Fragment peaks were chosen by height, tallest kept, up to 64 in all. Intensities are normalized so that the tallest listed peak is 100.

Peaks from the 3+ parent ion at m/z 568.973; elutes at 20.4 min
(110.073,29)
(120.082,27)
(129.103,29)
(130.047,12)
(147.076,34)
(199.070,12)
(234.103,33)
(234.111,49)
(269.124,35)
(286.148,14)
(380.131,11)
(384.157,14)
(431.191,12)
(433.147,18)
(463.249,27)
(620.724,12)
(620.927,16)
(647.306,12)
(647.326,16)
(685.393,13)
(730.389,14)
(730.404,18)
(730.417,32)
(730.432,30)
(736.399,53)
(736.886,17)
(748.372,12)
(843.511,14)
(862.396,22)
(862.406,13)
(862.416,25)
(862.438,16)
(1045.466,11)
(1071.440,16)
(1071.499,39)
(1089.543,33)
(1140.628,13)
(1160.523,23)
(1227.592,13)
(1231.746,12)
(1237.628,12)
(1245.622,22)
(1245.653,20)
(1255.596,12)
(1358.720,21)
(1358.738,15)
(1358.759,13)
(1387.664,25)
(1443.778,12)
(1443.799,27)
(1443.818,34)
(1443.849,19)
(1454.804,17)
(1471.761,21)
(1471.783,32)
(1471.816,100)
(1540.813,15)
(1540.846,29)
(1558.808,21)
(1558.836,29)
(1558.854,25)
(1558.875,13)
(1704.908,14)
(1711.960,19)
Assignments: 147.076: y1 | 234.111: y2 | 730.417: y6 | 843.511: y7 | 286.148: b2 | 647.306: b5 | 748.372: b6 | 862.406: b7 | 1089.543: b9 | 1245.622: b10 | 1358.720: b11 | 1471.816: b12 | 736.399: b12²⁺ | 1558.836: b13 | 130.047: y1-NH3 | 269.124: b2-NH3 | 1071.499: b9-H2O | 1227.592: b10-H2O | 1454.804: b12-NH3 | 1540.813: b13-H2O | 1443.799: a12 | 1704.908: precursor
Assignment: ERPTYTNLNRLISQ
Chance of being right: 99%
Other contenders: n/a
PTMs: none; Molecular formula: C73H121N23O24; Calculated mass: 1703.8955 Da; Matched intensity: 43%; Bonds covered: 10 of 13; Measured neutral mass: 1703.897 Da

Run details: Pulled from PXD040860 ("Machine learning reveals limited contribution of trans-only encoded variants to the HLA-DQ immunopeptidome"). Sampled organism(s): Homo sapiens. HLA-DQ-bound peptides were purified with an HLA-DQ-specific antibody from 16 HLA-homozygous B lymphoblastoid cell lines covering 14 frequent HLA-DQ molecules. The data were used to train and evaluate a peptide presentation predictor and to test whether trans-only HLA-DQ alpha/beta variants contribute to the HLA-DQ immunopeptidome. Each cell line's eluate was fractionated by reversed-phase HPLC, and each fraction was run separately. Sample details: run type: fraction series; strain: IHW09100; material: HLA-homozygous B lymphoblastoid cells; medium: RPMI with 15% fetal bovine serum and sodium pyruvate; extract: HLA-DQ-bound peptides (SPVL3 antibody affinity eluate); fraction: RP-HPLC fraction 21. Undigested sample; no protease applied. MS used: TripleTOF 5600.